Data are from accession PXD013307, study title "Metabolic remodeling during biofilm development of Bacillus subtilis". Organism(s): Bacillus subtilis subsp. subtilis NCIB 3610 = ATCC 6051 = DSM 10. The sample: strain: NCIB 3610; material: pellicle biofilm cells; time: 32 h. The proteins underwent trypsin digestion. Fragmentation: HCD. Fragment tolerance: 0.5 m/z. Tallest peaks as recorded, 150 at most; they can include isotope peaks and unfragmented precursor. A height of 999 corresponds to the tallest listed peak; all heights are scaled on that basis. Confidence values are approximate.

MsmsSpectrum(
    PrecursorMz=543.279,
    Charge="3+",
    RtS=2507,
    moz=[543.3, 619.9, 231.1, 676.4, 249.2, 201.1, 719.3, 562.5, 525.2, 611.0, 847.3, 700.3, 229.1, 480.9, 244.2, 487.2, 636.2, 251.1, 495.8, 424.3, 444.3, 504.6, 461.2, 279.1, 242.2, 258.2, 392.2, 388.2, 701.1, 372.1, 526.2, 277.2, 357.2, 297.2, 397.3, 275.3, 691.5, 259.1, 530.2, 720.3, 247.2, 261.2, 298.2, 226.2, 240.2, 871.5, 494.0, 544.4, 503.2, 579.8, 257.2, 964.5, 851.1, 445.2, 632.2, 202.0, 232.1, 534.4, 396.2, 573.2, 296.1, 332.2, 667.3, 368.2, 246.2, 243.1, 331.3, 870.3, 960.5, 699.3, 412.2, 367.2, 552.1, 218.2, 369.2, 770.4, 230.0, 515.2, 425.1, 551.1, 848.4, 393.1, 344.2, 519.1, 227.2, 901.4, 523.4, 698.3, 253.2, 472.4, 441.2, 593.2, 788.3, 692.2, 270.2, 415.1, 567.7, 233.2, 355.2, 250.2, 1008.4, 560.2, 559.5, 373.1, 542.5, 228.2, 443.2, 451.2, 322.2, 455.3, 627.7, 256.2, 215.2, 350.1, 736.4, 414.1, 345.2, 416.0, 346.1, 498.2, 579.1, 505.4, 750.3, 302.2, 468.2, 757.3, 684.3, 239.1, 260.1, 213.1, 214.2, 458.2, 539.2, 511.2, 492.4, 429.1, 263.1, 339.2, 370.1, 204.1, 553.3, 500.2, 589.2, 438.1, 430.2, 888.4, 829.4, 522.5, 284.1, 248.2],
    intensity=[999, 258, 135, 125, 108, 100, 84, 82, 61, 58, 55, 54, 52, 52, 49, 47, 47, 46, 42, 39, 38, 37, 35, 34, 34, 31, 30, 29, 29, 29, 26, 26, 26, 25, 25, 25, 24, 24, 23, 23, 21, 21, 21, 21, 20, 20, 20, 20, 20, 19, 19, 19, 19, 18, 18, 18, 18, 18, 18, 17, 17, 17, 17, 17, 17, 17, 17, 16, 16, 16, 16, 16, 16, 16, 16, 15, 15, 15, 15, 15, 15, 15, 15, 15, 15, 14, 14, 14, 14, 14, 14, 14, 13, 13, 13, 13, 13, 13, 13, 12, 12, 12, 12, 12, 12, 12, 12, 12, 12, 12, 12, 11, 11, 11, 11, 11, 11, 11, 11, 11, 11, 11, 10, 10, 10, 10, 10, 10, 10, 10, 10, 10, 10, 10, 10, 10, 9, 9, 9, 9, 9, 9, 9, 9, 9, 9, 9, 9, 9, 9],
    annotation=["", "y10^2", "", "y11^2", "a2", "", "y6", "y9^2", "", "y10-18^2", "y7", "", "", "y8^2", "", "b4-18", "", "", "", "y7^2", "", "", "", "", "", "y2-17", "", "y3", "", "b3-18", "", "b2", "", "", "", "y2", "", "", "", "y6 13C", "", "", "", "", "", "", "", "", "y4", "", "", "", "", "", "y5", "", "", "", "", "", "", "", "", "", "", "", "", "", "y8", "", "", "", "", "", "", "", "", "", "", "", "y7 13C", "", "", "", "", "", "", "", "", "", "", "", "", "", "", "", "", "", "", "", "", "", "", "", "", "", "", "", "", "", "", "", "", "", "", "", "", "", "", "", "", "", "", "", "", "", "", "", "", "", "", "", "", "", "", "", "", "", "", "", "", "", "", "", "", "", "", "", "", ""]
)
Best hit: EFLDYLKSEDIQK, high, 99%
PTMs: none
Calculated monoisotopic mass: 1626.8141 Da
Cleavages seen: 10 of 12
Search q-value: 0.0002
Protein's organism: Bacillus subtilis
Order not fixed by the main ion series: E1-F2, Q12-K13